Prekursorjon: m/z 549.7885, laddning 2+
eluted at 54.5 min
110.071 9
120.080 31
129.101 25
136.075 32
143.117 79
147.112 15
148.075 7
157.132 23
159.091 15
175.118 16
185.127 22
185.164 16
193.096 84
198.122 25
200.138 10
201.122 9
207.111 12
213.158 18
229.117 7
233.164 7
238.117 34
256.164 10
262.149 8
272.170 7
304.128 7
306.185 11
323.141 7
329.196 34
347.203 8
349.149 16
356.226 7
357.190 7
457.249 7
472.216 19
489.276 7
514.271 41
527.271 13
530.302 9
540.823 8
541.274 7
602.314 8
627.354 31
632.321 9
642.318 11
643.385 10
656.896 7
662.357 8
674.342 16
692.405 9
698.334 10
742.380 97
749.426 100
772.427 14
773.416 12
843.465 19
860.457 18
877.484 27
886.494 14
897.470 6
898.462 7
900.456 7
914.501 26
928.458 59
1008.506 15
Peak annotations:
| m/z | ion |
|---|---|
| 143.117 | a1 |
| 159.091 | Imm-W |
| 175.118 | y1 |
| 272.170 | y2 |
| 329.196 | a2 |
| 357.190 | b2 |
| 457.249 | y4 |
| 472.216 | b3 |
| 514.271 | y5 |
| 541.274 | precursor-17^2+ |
| 627.354 | y6 |
| 642.318 | b5 |
| 742.380 | y7 |
| 928.458 | y8 |
Sequence: [Carbamidomethyl]-LWDIGGQPR
Assignment confidence: tentative
Alternative assignments: [Carbamidomethyl]-IWDIGGQPR (tentative)
Precursor neutral mass: 1097.562 Da

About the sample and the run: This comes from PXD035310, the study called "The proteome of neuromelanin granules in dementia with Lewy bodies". The sample was taken from Homo sapiens. The digest was prepared with trypsin. Spectra were recorded on Orbitrap Fusion Lumos using HCD fragmentation.